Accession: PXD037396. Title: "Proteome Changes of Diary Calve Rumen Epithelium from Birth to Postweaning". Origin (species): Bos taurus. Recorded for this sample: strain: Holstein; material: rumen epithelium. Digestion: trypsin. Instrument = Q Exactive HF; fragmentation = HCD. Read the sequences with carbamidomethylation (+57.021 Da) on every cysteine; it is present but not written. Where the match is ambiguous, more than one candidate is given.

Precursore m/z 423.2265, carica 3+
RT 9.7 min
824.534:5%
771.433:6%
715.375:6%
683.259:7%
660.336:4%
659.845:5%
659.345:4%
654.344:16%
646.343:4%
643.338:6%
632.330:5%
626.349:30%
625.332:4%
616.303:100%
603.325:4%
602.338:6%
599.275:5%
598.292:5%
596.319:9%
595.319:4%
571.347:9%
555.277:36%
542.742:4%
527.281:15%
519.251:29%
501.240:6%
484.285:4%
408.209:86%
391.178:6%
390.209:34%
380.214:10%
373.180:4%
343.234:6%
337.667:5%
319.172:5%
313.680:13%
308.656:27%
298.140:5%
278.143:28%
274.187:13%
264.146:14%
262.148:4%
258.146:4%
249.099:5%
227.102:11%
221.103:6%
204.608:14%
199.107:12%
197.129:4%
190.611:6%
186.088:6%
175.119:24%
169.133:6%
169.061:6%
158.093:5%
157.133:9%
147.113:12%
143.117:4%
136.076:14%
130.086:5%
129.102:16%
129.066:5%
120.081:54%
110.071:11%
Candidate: GQDPVKGQDPVK
Estimated confidence: 0.90
PTMs: none | Chemical formula: C54H90N16O19 | Calculated monoisotopic mass: 1266.6568 Da | Cleavages seen: 6 of 11 | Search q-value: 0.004 | Neutral mass: 1266.658 Da
Identified fragments:
  129.102 y1-H2O
  147.113 y1
  343.234 y3
  186.088 b2
  169.061 b2-NH3
  771.433 y7
  643.338 y6
  158.093 a2
  130.086 y1-NH3
  484.285 y9++
  625.332 b6